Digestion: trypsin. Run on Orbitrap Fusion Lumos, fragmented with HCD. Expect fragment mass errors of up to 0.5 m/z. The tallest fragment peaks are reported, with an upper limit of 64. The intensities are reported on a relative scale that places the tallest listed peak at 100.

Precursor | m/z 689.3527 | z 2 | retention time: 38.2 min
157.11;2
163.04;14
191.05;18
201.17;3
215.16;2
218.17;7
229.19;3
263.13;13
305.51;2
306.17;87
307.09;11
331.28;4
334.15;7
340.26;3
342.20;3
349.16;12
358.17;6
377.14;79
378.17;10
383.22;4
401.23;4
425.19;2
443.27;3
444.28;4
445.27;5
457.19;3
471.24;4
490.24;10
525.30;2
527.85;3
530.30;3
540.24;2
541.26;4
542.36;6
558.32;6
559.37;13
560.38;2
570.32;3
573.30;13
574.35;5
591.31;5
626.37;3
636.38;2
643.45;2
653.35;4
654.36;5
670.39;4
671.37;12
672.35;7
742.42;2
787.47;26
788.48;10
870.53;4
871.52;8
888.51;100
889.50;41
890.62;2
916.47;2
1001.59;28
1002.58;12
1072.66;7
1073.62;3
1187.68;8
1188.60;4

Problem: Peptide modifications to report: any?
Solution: Yes, report carbamylation on the N-terminus.

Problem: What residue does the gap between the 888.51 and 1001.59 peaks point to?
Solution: Gap: 113.08 | Match: leucine or isoleucine (L/I) | Residue mass: 113.08

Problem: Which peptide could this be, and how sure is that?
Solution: (carb)-FDAITVENNIAK, 0.90

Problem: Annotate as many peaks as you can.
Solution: 163.04 a1, 191.05 b1, 201.17 y2-NH3, 218.17 y2, 306.17 b2, 331.28 y3, 349.16 a3, 377.14 b3, 378.17 b3 iso1, 445.27 y4, 490.24 b4, 541.26 y5-H2O, 542.36 y5-NH3, 559.37 y5, 560.38 y5 iso1, 573.30 b5-H2O, 574.35 b5-H2O iso1, 591.31 b5, 670.39 y6-H2O, 671.37 y6-NH3, 787.47 y7, 788.48 y7 iso1, 870.53 y8-H2O, 871.52 y8-NH3, 888.51 y8, 889.50 y8 iso1, 916.47 b8-NH3, 1001.59 y9, 1002.58 y9 iso1, 1072.66 y10, 1073.62 y10 iso1, 1187.68 y11, 1188.60 y11 iso1

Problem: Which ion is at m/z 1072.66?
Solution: Identity of m/z 1072.66: y10 - the last 10 residues (AITVENNIAK), charge 1+.

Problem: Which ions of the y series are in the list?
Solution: y2, y3, y4, y5, y7, y8, y9, y10 and y11.

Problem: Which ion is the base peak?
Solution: The peak at m/z 888.51 is y8: the last 8 residues (TVENNIAK), charge 1+.